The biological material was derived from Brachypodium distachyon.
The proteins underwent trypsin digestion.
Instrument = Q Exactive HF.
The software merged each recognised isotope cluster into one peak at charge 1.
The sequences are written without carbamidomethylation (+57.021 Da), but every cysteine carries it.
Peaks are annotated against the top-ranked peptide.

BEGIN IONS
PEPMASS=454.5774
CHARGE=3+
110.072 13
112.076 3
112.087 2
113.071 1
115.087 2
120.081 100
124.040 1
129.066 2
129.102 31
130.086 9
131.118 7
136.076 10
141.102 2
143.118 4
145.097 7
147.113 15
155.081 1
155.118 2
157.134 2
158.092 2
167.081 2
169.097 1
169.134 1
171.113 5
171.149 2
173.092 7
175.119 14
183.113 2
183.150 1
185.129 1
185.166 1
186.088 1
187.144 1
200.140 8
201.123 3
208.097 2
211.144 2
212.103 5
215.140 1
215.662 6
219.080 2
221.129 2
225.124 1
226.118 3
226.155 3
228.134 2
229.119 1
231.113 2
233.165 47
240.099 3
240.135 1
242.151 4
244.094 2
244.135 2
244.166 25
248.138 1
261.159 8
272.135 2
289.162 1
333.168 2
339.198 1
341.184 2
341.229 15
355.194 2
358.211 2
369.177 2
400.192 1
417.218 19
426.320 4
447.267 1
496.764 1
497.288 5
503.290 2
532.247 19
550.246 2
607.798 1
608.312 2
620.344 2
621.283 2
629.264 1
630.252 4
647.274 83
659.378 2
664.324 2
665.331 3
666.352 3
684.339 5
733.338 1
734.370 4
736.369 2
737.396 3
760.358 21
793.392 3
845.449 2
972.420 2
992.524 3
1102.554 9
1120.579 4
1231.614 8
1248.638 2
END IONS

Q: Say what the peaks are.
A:
mz,ion
147.113,y_1
503.290,y_4
659.378,y_5
845.449,y_7
992.524,y_8
496.764,y_8²⁺
1120.579,y_9
1248.638,y_10
242.151,b_2
608.312,b_10²⁺
129.102,y_1-H2O
130.086,y_1-NH3
1102.554,y_9-H2O
1231.614,y_10-NH3
225.124,b_2-NH3
400.192,int. REN
112.087,immonium R-NH3
120.081,immonium F

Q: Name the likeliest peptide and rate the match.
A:
  LQQFADRENLK: very strong

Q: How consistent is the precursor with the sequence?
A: theoretical_mz=454.5772; error=+0.3 ppm.

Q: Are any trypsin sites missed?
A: 1, on the C-terminal side of R7.

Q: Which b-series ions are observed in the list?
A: b2 and b10.